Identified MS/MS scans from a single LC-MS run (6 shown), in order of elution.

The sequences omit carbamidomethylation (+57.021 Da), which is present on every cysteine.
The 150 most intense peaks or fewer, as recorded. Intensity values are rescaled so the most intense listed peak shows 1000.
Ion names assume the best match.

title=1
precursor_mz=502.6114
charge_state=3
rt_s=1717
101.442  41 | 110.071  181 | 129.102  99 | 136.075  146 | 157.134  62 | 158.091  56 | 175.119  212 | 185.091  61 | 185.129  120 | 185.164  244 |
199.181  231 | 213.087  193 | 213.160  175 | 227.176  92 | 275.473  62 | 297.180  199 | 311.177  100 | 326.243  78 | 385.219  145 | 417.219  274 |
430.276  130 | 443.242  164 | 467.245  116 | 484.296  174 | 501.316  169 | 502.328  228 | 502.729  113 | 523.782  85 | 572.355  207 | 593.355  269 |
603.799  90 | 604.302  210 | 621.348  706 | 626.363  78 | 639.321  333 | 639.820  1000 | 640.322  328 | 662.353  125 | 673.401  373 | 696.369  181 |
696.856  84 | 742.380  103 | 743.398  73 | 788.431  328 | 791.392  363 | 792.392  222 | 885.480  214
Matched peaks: 175.12 = y1 +R, 430.28 = y4 +AAL, 572.36 = y6 +AA, 673.40 = y7 +T, 788.43 = y8 +D, 885.48 = y9 +P, 443.24 = y9 2+, 385.22 = b3 +LRD, 484.30 = b4 +V, 621.35 = b5 +H, 311.18 = b5 2+, 417.22 = b7 2+ +PD, 158.09 = y1-NH3, 593.36 = a5, 110.07 = immonium H
Interpretation: LRDVHPDTAAAALR
Confidence: 99%

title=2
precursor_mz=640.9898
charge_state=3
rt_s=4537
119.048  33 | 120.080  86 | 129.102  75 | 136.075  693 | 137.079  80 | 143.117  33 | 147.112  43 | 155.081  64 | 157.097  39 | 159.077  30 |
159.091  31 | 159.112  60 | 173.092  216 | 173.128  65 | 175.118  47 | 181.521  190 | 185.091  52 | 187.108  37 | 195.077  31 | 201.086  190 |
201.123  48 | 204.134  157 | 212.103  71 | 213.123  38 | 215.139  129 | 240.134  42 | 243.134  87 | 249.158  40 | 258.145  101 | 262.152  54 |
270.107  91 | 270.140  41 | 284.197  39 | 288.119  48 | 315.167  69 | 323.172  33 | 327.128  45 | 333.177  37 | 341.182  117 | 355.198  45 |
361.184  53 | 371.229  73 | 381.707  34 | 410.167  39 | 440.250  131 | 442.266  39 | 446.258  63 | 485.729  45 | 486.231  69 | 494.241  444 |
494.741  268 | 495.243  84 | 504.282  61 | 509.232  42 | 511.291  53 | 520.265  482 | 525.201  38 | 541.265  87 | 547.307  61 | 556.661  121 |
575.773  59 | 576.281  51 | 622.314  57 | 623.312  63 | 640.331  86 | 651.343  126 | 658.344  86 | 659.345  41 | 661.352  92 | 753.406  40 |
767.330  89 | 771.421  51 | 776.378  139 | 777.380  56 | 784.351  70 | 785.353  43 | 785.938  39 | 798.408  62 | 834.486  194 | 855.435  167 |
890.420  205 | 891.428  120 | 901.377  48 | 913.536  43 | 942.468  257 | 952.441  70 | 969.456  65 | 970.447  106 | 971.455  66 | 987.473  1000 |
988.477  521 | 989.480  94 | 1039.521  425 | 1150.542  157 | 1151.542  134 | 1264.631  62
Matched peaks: 147.11 = y1 +K, 204.13 = y2 +G, 333.18 = y3 +E, 446.26 = y4 +L, 547.31 = y5 +T, 661.35 = y6 +N, 776.38 = y7 +D, 890.42 = y8 +N, 987.47 = y9 +P, 494.24 = y9 2+, 1150.54 = y10 +Y, 575.77 = y10 2+, 201.09 = b2 +AE, 288.12 = b3 +S, 658.34 = b7, 771.42 = b8 +L, 129.10 = y1-H2O, 187.11 = y2-NH3, 315.17 = y3-H2O, 969.46 = y9-H2O, 970.45 = y9-NH3, 485.73 = y9-NH3 2+, 623.31 = y11-H2O 2+, 270.11 = b3-H2O, 541.27 = b6-H2O, 753.41 = b8-H2O, 173.09 = a2, 159.08 = internal-SA, 173.13 = internal-SI-CO, 201.12 = internal-SI, 212.10 = internal-PN, 215.14 = internal-TL, 240.13 = internal-SAV-H2O, 258.15 = internal-SAV, 284.20 = internal-AVL, 327.13 = internal-PND, 371.23 = internal-ISAV, 136.08 = immonium Y, 137.08 = immonium Y isotope, 494.74 = y9 2+ isotope, 495.24 = y9 2+ 2nd isotope, 659.35 = b7 isotope, 777.38 = y7 isotope, 891.43 = y8 isotope, 971.46 = y9-NH3 isotope, 988.48 = y9 isotope, 989.48 = y9 2nd isotope, 1151.54 = y10 isotope
Interpretation: AESISAVLYPNDNTLEGK
Confidence: 99%
Looks chimeric with: LEPSGFFLESR/2 at m/z 641.33, with 175.12 = y1, 243.13 = b2, 262.15 = y2, 651.34 = y5, 855.44 = y7, 942.47 = y8, 1039.52 = y9

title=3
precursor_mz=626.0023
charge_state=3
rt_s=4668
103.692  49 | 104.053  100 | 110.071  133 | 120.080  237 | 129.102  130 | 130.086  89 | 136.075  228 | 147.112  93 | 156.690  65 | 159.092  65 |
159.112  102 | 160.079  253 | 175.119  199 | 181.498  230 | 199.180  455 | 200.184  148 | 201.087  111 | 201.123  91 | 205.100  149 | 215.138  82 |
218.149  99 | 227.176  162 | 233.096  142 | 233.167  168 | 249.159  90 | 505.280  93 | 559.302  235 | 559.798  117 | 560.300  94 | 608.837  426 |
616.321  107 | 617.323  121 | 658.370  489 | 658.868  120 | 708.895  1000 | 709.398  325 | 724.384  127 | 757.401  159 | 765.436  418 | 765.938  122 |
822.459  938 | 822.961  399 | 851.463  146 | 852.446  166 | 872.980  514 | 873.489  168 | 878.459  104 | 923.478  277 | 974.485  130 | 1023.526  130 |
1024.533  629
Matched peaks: 175.12 = y1 +R, 757.40 = y7, 559.30 = y10 2+ +GFR, 658.37 = y12 2+ +VV, 708.90 = y13 2+ +T, 765.44 = y14 2+ +L, 822.46 = y15 2+ +N, 872.98 = y16 2+ +T, 233.10 = b2 +MT, 608.84 = b11 2+, 205.10 = a2, 201.12 = internal-TV, 215.14 = internal-LT, 104.05 = immonium M, 120.08 = immonium F, 658.87 = y12 2+ isotope, 709.40 = y13 2+ isotope, 765.94 = y14 2+ isotope, 822.96 = y15 2+ isotope, 873.49 = y16 2+ isotope
Interpretation: MTNLTVVGFRPPASVMR
Confidence: 99%

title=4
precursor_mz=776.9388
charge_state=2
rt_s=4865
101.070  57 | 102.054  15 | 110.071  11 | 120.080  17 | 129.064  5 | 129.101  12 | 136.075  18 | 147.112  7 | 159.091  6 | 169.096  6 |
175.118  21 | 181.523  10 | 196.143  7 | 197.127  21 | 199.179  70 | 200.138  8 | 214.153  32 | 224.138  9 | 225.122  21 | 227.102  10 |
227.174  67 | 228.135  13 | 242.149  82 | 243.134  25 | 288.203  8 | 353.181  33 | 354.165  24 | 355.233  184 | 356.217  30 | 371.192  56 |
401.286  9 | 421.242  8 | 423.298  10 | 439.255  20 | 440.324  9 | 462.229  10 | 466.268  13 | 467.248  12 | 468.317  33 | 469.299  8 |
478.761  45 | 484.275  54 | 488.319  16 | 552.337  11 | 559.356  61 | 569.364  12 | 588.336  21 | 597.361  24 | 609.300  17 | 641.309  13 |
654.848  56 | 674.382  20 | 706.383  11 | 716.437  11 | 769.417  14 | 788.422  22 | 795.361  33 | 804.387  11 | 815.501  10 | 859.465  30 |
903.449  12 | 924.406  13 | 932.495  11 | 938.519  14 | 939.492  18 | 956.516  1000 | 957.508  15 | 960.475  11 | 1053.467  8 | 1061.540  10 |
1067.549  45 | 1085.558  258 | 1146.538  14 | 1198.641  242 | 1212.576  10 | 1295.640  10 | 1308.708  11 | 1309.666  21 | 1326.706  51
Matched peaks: 175.12 = y1 +R, 288.20 = y2 +L, 401.29 = y3 +L, 488.32 = y4 +S, 559.36 = y5 +A, 674.38 = y6 +D, 788.42 = y7 +N, 859.47 = y8 +A, 956.52 = y9 +P, 478.76 = y9 2+, 1085.56 = y10 +E, 1198.64 = y11 +L, 1326.71 = y12 +Q, 227.17 = b2 +LL, 355.23 = b3 +Q, 468.32 = b4 +L, 597.36 = b5 +E, 939.49 = y9-NH3, 1067.55 = y10-H2O, 1309.67 = y12-NH3, 654.85 = y12-H2O 2+, 199.18 = a2, 440.32 = a4, 569.36 = a5, 169.10 = internal-PA, 214.15 = internal-LQ-CO, 225.12 = internal-LE-H2O, 227.10 = internal-EP, 242.15 = internal-LQ, 243.13 = internal-LE, 353.18 = internal-QLE-H2O, 371.19 = internal-QLE, 484.28 = internal-LQLE, 101.07 = immonium Q, 102.05 = immonium E
Interpretation: LLQLEPANDASLLR
Confidence: 99%
Looks chimeric with: AFVHWYVGEGMEEGEFSEAR/3 at m/z 777.34, with 462.23 = y4, 609.30 = y5, 795.36 = y7, 804.39 = b6, 903.45 = b7, 924.41 = y8, 960.48 = b8, 1146.54 = b10

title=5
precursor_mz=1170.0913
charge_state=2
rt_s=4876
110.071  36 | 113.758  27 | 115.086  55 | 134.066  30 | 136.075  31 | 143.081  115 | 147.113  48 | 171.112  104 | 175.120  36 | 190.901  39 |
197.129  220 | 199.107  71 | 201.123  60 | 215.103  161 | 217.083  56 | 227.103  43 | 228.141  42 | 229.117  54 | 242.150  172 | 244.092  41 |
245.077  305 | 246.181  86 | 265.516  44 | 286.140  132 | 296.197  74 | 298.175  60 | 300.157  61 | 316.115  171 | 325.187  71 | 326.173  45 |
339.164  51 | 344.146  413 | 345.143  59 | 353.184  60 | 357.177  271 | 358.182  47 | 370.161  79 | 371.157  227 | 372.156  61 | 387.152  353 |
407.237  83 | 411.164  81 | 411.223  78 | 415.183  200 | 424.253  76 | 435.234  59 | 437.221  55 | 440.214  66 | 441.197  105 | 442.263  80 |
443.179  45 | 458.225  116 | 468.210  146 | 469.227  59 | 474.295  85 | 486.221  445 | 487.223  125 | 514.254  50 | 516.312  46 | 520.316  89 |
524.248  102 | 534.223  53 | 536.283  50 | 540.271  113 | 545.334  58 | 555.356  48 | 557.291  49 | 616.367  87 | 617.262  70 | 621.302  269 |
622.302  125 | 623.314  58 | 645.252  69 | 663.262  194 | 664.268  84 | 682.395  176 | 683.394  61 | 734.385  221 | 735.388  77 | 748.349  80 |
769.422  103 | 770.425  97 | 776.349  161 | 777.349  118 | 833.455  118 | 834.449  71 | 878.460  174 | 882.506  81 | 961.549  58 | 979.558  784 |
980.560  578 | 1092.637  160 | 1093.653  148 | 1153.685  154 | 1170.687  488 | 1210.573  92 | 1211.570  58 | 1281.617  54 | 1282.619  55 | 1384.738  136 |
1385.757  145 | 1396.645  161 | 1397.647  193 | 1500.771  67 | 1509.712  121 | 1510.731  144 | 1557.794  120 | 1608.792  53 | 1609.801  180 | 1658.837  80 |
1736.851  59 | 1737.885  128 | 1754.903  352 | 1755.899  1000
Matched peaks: 147.11 = y1 +K, 246.18 = y2 +V, 474.30 = y4 +DI, 545.33 = y5 +A, 682.40 = y6 +H, 769.42 = y7 +S, 882.51 = y8 +L, 979.56 = y9 +P, 1092.64 = y10 +L, 1384.74 = y12 +YE, 1754.90 = y16, 143.08 = b2 +AA, 242.15 = b3 +V, 357.18 = b4 +D, 486.22 = b5 +E, 961.55 = y9-H2O, 1737.89 = y16-NH3, 339.16 = b4-H2O, 468.21 = b5-H2O, 115.09 = a2, 458.23 = a5, 286.14 = internal-AVD, 298.18 = internal-VPT, 300.16 = internal-ADI, 326.17 = internal-EVP, 344.15 = internal-VDE, 371.16 = internal-PTGD, 411.16 = internal-SHAD, 415.18 = internal-AVDE, 435.23 = internal-PLSH, 441.20 = internal-DEVP, 534.22 = internal-PTGDY, 621.30 = internal-PLSHAD, 663.26 = internal-PTGDYE, 110.07 = immonium H, 136.08 = immonium Y, 358.18 = b4 isotope, 372.16 = internal-PTGD isotope, 487.22 = b5 isotope, 622.30 = internal-PLSHAD isotope, 664.27 = internal-PTGDYE isotope, 683.39 = y6 isotope, 770.43 = y7 isotope, 980.56 = y9 isotope
Interpretation: AAVDEVPTGDYELPLSHADIVK
Confidence: 99%

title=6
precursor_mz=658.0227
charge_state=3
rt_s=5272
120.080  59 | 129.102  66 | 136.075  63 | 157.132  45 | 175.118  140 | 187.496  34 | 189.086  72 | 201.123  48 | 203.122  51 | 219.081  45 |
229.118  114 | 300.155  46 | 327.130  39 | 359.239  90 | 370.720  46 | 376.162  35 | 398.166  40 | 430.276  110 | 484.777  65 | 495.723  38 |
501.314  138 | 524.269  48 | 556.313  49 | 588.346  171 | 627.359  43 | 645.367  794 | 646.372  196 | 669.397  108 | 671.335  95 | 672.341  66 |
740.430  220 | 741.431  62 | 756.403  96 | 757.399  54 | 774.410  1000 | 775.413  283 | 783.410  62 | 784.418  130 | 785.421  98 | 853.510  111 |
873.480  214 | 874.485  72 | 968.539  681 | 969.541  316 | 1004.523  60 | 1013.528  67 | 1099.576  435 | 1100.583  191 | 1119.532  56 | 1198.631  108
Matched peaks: 175.12 = y1 +R, 359.24 = y3 +LA, 430.28 = y4 +A, 501.31 = y5 +A, 588.35 = y6 +S, 645.37 = y7 +G, 774.41 = y8 +E, 873.48 = y9 +V, 1004.52 = y10 +M, 1119.53 = y11 +D, 556.31 = b5, 669.40 = b6 +L, 740.43 = b7 +A, 370.72 = b7 2+, 853.51 = b8 +L, 968.54 = b9 +D, 484.78 = b9 2+, 1099.58 = b10 +M, 1198.63 = b11 +V, 627.36 = y7-H2O, 756.40 = y8-H2O, 201.12 = internal-DL-CO, 229.12 = internal-DL, 300.16 = internal-DLA, 646.37 = y7 isotope, 741.43 = b7 isotope, 775.41 = y8 isotope, 874.49 = y9 isotope, 969.54 = b9 isotope, 1100.58 = b10 isotope
Interpretation: KLAQDLALDMVEGSAALAR
Confidence: 99%

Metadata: The sample under study is from Toxoplasma gondii ME49. Sample conditions: strain: ME49; extract: in-gel tryptic digest. Protein digestion was performed with trypsin. Recorded on Orbitrap Eclipse.